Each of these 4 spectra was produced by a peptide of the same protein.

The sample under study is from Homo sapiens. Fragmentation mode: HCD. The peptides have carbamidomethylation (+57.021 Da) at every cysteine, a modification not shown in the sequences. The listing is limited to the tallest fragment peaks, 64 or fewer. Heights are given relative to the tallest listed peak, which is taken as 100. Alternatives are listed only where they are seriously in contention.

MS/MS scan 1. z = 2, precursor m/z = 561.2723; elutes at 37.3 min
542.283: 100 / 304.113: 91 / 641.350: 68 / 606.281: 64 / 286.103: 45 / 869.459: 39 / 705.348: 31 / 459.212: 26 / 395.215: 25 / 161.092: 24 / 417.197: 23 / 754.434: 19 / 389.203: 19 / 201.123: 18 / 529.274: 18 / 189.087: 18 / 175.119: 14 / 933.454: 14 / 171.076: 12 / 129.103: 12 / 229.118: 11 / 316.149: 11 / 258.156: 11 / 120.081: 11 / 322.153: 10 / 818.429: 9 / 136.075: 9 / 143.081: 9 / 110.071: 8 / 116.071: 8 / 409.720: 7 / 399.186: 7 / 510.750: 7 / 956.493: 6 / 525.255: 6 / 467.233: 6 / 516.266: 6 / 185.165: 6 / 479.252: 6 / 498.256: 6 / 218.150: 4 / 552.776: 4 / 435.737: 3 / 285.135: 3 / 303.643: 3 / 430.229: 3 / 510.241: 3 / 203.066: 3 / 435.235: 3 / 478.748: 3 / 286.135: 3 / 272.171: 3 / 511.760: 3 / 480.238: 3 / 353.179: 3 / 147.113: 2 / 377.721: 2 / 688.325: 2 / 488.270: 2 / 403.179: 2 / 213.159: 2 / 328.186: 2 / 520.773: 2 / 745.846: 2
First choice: TSDLVFHM[+15.9949]R [99%]
Assigned peaks: y1 +R at 175.119; y2 +M[+15.9949] at 322.153; y3 +H at 459.212; y4 +F at 606.281; y4²⁺ at 303.643; y5 +V at 705.348; y5²⁺ at 353.179; y6 +L at 818.429; y6²⁺ at 409.720; y7 +D at 933.454; y7²⁺ at 467.233; y8²⁺ +S at 510.750; b2 +TS at 189.087; b3 +D at 304.113; b4 +L at 417.197; b5 +V at 516.266; y2-CH4SO at 258.156; y3-CH4SO at 395.215; y4-CH4SO at 542.283; y5-CH4SO at 641.350; y5-NH3 at 688.325; y6-CH4SO at 754.434; y6-CH4SO²⁺ at 377.721; y7-CH4SO at 869.459; y7-CH4SO²⁺ at 435.235; y8-CH4SO at 956.493; y8-CH4SO²⁺ at 478.748; b2-H2O at 171.076; b3-H2O at 286.103; b4-H2O at 399.186; b5-H2O at 498.256; a2 at 161.092; a4 at 389.203; a5 at 488.270; prec-CH4SO²⁺ at 529.274; internal LV-CO at 185.165; internal DL-CO at 201.123; internal SD at 203.066; internal LV at 213.159; internal DL at 229.118; internal FH at 285.135; internal SDL at 316.149; internal DLV at 328.186; imm H at 110.071; imm F at 120.081

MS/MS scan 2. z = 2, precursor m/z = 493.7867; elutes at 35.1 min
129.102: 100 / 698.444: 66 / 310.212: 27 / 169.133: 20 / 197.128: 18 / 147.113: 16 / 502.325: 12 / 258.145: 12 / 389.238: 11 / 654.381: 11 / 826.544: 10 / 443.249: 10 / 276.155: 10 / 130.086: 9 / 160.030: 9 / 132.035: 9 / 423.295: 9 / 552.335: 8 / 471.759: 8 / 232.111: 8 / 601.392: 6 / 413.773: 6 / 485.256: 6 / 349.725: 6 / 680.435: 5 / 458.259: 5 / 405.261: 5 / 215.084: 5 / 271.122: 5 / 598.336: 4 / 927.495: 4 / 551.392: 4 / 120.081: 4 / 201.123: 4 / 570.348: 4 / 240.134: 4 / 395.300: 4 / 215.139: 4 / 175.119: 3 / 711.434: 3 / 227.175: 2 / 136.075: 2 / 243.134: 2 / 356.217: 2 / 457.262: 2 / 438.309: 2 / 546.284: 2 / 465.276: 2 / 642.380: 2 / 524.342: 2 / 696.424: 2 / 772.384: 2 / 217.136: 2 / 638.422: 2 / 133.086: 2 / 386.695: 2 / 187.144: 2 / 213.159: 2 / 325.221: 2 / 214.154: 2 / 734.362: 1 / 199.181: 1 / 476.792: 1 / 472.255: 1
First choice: CKPVLLEK [99%]
Assigned peaks: y1 +K at 147.113; y2 +E at 276.155; y3 +L at 389.238; y4 +L at 502.325; y5 +V at 601.392; y6 +P at 698.444; y6²⁺ at 349.725; y7 +K at 826.544; y7²⁺ at 413.773; b4 at 485.256; b4²⁺ at 243.134; b5 +L at 598.336; b6 +L at 711.434; b6²⁺ at 356.217; y1-H2O at 129.102; y1-NH3 at 130.086; y2-H2O at 258.145; y6-H2O at 680.435; y7-NH3²⁺ at 405.261; b2-H2O at 271.122; a4 at 457.262; internal PVL at 310.212; internal KPV at 325.221; internal PVLL at 423.295; internal KPVL at 438.309; internal PVLLE at 552.335

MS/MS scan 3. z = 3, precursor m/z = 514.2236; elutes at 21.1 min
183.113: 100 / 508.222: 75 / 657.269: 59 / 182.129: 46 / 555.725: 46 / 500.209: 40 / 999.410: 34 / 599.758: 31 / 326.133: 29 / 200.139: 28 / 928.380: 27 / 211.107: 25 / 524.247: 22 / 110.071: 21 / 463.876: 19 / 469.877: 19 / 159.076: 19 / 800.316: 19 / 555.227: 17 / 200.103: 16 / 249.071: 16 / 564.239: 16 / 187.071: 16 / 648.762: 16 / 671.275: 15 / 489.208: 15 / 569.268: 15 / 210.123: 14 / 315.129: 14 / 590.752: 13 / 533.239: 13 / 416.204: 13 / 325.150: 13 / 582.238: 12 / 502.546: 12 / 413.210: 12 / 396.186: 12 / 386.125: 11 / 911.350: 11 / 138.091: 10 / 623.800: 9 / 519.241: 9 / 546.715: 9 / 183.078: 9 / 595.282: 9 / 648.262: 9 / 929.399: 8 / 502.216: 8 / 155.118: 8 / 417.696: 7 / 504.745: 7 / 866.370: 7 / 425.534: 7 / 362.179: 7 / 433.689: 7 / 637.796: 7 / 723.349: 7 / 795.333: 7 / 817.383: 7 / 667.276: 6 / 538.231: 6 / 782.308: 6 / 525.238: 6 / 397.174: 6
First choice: QVDAQAQEREHDD [99%]
Assigned peaks: y2 +DD at 249.071; y5 +REH at 671.275; y6 +E at 800.316; y7 +Q at 928.380; y8 +A at 999.410; y8²⁺ at 500.209; y9²⁺ +Q at 564.239; y10²⁺ +A at 599.758; y11²⁺ +D at 657.269; y6-H2O at 782.308; y7-NH3 at 911.350; y9-H2O²⁺ at 555.227; y9-NH3²⁺ at 555.725; y10-H2O²⁺ at 590.752; y11-H2O²⁺ at 648.262; y11-NH3²⁺ at 648.762; b2-H2O at 210.123; b2-NH3 at 211.107; b3-H2O at 325.150; b3-NH3 at 326.133; b4-H2O at 396.186; b4-NH3 at 397.174; b5-H2O at 524.247; b6-H2O at 595.282; b7-H2O at 723.349; b9-H2O²⁺ at 504.745; b10-H2O²⁺ at 569.268; b11-H2O²⁺ at 637.796; a2 at 200.139; prec-H2O³⁺ at 508.222; internal DA-CO at 159.076; internal DA at 187.071; internal AQ at 200.103; internal DAQ at 315.129; imm H at 110.071

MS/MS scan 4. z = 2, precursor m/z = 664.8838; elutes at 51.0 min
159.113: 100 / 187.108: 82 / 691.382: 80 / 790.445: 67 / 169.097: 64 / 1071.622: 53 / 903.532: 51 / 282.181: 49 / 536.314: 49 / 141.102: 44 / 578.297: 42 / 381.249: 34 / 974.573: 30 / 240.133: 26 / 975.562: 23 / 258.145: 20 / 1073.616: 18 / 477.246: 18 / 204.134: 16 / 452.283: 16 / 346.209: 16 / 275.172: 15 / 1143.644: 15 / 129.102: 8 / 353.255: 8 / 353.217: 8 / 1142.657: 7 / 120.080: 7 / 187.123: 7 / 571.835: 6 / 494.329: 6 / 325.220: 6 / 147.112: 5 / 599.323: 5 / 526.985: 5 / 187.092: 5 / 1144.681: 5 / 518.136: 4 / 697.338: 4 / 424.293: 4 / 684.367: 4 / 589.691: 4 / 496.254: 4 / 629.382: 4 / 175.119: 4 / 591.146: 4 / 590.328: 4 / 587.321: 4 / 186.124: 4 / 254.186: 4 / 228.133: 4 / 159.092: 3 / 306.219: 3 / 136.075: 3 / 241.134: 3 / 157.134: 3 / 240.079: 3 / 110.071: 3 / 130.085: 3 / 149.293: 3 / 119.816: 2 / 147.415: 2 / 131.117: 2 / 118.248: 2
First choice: SVAPALVITMAAGK [99%]
Assigned peaks: y1 +K at 147.112; y2 +G at 204.134; y3 +A at 275.172; y4 +A at 346.209; y5 +M at 477.246; y6 +T at 578.297; y7 +I at 691.382; y8 +V at 790.445; y9 +L at 903.532; y10 +A at 974.573; y11 +P at 1071.622; y11²⁺ at 536.314; y12 +A at 1142.657; y12²⁺ at 571.835; b2 +SV at 187.108; b3 +A at 258.145; y1-H2O at 129.102; y1-NH3 at 130.085; y2-H2O at 186.124; b2-H2O at 169.097; b3-H2O at 240.133; a2 at 159.113; internal PAL at 282.181; internal APAL at 353.217; internal PALV at 381.249

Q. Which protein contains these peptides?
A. Zinc finger protein 488 (ZNF488, Q96MN9).

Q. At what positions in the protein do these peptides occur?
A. SVAPALVITMAAGK (9-22), CKPVLLEK (45-52), QVDAQAQEREHDD (112-124), TSDLVFHMR (287-295).

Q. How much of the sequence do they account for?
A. They cover 13% of the protein, 44 of its 340 residues.